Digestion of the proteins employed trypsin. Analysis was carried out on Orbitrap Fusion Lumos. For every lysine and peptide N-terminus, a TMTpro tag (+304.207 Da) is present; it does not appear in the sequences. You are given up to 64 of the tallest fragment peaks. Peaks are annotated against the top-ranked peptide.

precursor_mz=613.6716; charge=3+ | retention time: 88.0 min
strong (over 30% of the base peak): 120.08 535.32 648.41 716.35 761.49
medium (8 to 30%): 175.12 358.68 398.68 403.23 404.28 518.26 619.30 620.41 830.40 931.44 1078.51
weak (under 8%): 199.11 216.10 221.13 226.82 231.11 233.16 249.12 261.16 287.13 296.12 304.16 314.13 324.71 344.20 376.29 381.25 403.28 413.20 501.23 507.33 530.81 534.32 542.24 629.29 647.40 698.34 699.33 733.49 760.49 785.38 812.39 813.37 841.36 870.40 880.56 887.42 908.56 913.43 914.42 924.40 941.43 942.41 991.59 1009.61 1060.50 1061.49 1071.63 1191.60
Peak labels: 175.12 y1 +R; 304.16 y2 +E; 403.23 y3 +V; 518.26 y4 +D; 619.30 y5 +T; 716.35 y6 +P; 358.68 y6++; 830.40 y7 +N; 931.44 y8 +T; 1078.51 y9 +F; 1191.60 y10 +L; 404.28 b1 +V; 535.32 b2 +M; 648.41 b3 +L; 761.49 b4 +L; 908.56 b5 +F; 1009.61 b6 +T; 287.13 y2-NH3; 501.23 y4-NH3; 698.34 y6-H2O; 699.33 y6-NH3; 812.39 y7-H2O; 813.37 y7-NH3; 913.43 y8-H2O; 914.42 y8-NH3; 1060.50 y9-H2O; 1061.49 y9-NH3; 991.59 b6-H2O; 376.29 a1; 507.33 a2; 620.41 a3; 733.49 a4; 880.56 a5; 199.11 PT internal; 216.10 TN internal; 221.13 FT-CO internal; 231.11 FT-H2O internal; 233.16 LF-CO internal; 249.12 FT internal; 261.16 LF internal; 296.12 PTD-H2O internal; 314.13 PTD internal; 413.20 PTDV internal; 542.24 PTDVE internal; 120.08 Imm-F
Call: VMLLFTNPTDVER (0.99)
PTMs: only the fixed ones
Mass error: -0.2 ppm
Bond coverage: 12 of 12
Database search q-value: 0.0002
Residues the ladder does not order: none